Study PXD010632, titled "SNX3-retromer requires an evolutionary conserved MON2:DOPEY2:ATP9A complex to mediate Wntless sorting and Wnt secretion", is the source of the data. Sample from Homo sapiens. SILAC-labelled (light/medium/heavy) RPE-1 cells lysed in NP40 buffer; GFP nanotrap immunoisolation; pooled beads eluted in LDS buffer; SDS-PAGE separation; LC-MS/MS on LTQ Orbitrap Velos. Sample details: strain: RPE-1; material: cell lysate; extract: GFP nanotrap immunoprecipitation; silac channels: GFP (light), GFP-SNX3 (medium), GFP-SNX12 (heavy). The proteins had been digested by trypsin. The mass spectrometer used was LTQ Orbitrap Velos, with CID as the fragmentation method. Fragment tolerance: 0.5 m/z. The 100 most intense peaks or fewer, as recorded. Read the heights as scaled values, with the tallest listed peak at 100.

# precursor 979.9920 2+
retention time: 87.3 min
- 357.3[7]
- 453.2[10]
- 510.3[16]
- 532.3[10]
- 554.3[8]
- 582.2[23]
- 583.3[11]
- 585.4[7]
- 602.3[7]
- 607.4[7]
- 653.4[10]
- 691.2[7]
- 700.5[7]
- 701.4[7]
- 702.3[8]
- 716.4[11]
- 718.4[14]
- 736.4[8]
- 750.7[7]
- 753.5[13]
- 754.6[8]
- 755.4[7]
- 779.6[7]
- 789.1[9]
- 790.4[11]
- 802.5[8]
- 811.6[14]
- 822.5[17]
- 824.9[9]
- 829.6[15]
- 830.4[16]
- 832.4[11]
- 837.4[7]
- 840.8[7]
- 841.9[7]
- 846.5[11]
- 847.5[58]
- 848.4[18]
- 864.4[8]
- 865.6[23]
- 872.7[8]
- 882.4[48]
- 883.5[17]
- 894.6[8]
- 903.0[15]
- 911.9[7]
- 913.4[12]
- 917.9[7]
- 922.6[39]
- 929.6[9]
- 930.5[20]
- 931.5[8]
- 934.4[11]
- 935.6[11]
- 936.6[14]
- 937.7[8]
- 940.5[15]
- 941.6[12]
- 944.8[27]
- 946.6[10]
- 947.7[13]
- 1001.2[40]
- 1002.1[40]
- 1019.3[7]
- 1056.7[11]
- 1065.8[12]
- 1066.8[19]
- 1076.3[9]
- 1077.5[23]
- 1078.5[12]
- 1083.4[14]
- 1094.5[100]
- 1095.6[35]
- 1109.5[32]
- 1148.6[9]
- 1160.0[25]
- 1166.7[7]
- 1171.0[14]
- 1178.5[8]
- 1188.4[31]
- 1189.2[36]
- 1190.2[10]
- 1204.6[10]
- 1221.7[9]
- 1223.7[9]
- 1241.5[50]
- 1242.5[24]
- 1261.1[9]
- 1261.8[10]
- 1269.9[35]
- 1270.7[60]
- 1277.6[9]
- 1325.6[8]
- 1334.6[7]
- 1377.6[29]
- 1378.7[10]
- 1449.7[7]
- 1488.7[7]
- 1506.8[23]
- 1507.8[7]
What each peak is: 510.3 y4, 882.4 y8, 1094.5 y10 +PD, 1241.5 y11 +F, 1377.6 y12 +K[+8.0142], 1506.8 y13 +E, 822.5 y14++ +H, 922.6 y16++ +SL, 453.2 b4, 582.2 b5 +E, 718.4 b6 +K[+8.0142], 1148.6 b10, 1334.6 b12 +GE, 1449.7 b13 +D, 846.5 b15++ +EL, 607.4 y5-H2O, 736.4 y6-H2O, 864.4 y8-H2O, 1488.7 y13-H2O, 700.5 b6-H2O, 847.5 b7-H2O, 554.3 a5, 837.4 a7, 1077.5 b9 or y10-NH3, 583.3 b5 13C, 883.5 y8 13C, 1095.6 y10 13C, 1242.5 y11 13C, 1378.7 y12 13C, 1507.8 y13 13C
Matches:
* DSLHEK[+8.0142]FPDAGEDELLK[+8.0142] | 99%
Precursor error: +4.6 ppm | Cleavages seen: 11 of 16 | Protein match: Ras GTPase-activating-like protein IQGAP1 (IQGAP1, P46940) | Measured neutral mass: 1957.969 Da